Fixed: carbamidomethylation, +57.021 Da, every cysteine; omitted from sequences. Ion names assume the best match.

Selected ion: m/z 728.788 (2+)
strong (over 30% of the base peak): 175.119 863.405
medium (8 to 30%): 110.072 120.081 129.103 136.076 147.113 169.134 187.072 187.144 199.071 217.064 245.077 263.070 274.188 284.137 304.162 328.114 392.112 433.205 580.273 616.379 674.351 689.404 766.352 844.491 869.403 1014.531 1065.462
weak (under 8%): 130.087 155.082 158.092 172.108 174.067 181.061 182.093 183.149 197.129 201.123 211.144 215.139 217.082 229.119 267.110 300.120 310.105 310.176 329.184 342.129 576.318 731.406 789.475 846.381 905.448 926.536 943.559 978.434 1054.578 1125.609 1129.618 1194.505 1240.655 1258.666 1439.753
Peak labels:
mz,ion
863.41,y6
175.12,y1
263.07,b2
120.08,Imm-F
199.07,b2-CH4SO
304.16,y2
392.11,b3
580.27,y4
328.11,b3-CH4SO
245.08,int. DE
433.21,y3
1065.46,y8
766.35,y5
846.38,y6-NH3
300.12,int. SDP
158.09,y1-NH3
978.43,y7
1194.51,y9
217.08,int. ES
Rank 1: M(ox)DESDPWFEER [0.99]
Mods: oxidation on M1
Formula: C62H85N15O24S
Explained intensity: 47%
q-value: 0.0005

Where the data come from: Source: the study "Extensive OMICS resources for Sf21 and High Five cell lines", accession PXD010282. The study's record names Spodoptera frugiperda and Trichoplusia ni. Proteolytic enzyme: trypsin. Processing: isotope clusters collapsed and converted to charge 1; other peaks left as measured.